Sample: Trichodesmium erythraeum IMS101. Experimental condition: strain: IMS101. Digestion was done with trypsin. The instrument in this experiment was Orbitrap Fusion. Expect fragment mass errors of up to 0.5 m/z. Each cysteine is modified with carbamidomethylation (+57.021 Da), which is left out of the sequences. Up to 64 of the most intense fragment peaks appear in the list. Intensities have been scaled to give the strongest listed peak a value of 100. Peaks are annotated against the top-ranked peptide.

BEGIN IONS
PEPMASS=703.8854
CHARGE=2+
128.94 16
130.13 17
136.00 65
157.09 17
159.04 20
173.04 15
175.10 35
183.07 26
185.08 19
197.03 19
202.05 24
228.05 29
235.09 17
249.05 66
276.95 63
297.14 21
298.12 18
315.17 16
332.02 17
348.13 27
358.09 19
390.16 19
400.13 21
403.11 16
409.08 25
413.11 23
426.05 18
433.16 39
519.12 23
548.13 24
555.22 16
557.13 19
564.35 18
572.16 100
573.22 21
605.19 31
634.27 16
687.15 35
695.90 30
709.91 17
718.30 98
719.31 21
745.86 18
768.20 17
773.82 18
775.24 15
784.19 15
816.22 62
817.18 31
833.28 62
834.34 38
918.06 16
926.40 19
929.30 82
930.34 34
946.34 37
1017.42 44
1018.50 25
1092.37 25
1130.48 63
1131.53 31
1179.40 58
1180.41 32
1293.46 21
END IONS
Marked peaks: y1 = 175.10; y5 = 548.13; y6 = 605.19; y7 = 718.30; y8 = 833.28; y9 = 946.34; y10 = 1017.42; y11 = 1130.48; b2 = 276.95; b3 = 390.16; y1-H2O = 157.09; a2 = 249.05; a4 = 433.16; y7 isotope = 719.31; y8 isotope = 834.34; y10 isotope = 1018.50; y11 isotope = 1131.53
Interpretation: YILALDLGTTGNR
P(correct): 99%
Molecular formula: C62H103N17O20
Theoretical neutral mass: 1405.7565 Da
Explained intensity: 36%
Backbone bonds with an ion: 8 of 12
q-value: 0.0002
Protein: Glycerol kinase (glpK, Q10Y19)
Protein positions: 8-20
Neutral mass: 1405.756 Da